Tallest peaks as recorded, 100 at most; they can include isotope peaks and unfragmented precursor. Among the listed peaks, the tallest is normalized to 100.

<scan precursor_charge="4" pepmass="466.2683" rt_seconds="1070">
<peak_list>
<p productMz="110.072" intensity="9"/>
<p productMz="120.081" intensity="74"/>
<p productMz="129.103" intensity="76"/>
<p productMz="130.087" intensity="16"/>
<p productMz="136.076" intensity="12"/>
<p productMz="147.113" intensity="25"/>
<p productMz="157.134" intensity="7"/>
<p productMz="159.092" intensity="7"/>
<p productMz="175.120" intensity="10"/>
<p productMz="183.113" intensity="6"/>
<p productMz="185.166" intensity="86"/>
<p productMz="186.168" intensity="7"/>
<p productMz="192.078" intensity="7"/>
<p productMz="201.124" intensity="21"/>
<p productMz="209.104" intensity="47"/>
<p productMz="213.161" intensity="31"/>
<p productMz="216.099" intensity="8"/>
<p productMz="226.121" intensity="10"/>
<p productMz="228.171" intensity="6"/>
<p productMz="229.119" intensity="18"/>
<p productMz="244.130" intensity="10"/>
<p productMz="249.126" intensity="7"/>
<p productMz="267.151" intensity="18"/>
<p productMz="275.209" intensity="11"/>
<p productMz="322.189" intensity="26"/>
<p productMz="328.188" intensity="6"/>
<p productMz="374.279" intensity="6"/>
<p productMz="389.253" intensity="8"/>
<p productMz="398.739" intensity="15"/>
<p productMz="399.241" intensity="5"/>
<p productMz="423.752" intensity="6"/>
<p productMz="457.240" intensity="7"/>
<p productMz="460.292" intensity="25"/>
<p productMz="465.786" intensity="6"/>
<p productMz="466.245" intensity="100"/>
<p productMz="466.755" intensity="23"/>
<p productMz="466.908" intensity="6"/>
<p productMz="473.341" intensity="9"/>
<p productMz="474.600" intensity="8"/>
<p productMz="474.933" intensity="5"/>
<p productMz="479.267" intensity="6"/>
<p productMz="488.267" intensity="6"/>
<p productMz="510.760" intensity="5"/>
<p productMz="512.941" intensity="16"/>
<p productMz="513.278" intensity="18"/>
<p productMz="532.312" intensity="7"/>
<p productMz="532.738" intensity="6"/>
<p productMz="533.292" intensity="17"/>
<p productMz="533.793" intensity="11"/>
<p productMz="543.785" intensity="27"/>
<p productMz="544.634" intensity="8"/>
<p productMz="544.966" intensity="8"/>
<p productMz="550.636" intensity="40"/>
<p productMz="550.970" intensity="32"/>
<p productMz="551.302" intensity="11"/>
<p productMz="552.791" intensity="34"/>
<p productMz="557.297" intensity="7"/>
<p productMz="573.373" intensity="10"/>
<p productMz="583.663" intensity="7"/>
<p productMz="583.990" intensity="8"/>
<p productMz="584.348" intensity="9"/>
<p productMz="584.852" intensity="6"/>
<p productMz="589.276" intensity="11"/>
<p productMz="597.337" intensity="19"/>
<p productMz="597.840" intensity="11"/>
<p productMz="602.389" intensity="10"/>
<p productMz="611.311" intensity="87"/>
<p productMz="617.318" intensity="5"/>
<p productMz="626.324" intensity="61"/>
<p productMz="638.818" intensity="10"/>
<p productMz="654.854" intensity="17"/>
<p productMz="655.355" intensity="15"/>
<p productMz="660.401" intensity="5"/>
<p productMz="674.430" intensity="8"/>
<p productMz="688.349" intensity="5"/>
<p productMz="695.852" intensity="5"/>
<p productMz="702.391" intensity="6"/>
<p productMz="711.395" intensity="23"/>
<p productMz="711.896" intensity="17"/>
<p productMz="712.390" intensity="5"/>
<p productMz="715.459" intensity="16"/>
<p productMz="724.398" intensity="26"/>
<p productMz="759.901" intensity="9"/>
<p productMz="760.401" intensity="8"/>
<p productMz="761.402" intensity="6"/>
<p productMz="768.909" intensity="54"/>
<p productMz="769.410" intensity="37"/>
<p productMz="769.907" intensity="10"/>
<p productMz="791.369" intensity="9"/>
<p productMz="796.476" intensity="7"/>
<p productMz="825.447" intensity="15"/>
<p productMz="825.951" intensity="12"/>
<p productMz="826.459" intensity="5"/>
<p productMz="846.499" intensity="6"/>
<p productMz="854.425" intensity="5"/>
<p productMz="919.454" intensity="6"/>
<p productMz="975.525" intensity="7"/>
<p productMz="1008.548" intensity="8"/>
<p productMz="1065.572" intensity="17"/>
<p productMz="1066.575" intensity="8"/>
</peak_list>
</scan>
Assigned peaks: y(1) at 147.113; y(2) at 275.209; y(3) at 374.279; y(4) at 473.341; y(5) at 602.389; y(7) at 796.476; y(7)²⁺ at 398.739; y(9) at 1008.548; y(10) at 1065.572; y(10)²⁺ at 533.292; y(11)²⁺ at 597.337; y(12)²⁺ at 654.854; y(13)²⁺ at 711.395; y(13)³⁺ at 474.600; y(14)²⁺ at 768.909; y(14)³⁺ at 512.941; y(15)²⁺ at 825.447; y(15)³⁺ at 550.636; y(16)³⁺ at 583.663; b(2) at 213.161; y(1)-H2O at 129.103; y(1)-NH3 at 130.087; y(13)-H2O²⁺ at 702.391; y(14)-H2O²⁺ at 759.901; a(2) at 185.166; int VLD at 328.188; imm. H at 110.072; a(2) iso1 at 186.168; y(7)²⁺ iso1 at 399.241; y(13)³⁺ iso1 at 474.933; y(14)³⁺ iso1 at 513.278; y(10)²⁺ iso1 at 533.793; y(15)³⁺ iso1 at 550.970; y(15)³⁺ iso2 at 551.302; y(11)²⁺ iso1 at 597.840; y(12)²⁺ iso1 at 655.355; y(13)²⁺ iso1 at 711.896; y(14)-H2O²⁺ iso1 at 760.401; y(14)²⁺ iso1 at 769.410; y(14)²⁺ iso2 at 769.907; y(15)²⁺ iso1 at 825.951; y(15)²⁺ iso2 at 826.459; y(10) iso1 at 1066.575
Candidates, best first:
#1 IVLDLDKGPDGHEVVKK: near certain
PTMs: none
Calculated mass: 1861.0309 Da
Intensity explained: 46%
Residues the ladder does not order: P9-D10, G11-H12

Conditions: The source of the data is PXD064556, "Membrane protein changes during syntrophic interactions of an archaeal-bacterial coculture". The study's record names Nitratidesulfovibrio vulgaris str. Hildenborough and Methanococcus maripaludis S2. Sample details: material: whole cells; medium: CCMA medium, anaerobic, 37 °C; time: stationary phase. The sample was digested using trypsin. Note that the data were acquired on Orbitrap Exploris 480 with HCD fragmentation.